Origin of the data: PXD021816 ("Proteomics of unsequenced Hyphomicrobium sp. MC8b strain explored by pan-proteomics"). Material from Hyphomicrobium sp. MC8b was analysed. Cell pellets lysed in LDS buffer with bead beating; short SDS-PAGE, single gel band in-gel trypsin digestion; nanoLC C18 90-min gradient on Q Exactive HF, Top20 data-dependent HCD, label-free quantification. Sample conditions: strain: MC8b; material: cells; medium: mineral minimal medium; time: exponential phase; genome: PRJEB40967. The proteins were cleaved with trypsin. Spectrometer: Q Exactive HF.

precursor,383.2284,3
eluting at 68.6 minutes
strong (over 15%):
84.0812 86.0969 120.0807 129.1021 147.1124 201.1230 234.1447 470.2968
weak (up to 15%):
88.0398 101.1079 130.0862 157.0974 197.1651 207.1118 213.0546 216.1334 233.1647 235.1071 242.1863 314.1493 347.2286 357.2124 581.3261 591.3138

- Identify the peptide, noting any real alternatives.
  DLKIPSFLSK
Conf.: 0.99

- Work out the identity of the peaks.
  147.1124 y1, 234.1447 y2, 347.2286 y3, 581.3261 y5, 357.2124 b3, 470.2968 b4, 129.1021 y1-H2O, 130.0862 y1-NH3, 216.1334 y2-H2O, 88.0398 a1, 201.1230 a2, 207.1118 internal SF-CO, 235.1071 internal SF, 242.1863 internal LK, 84.0812 imm K-NH3, 86.0969 imm L/I, 101.1079 imm K, 120.0807 imm F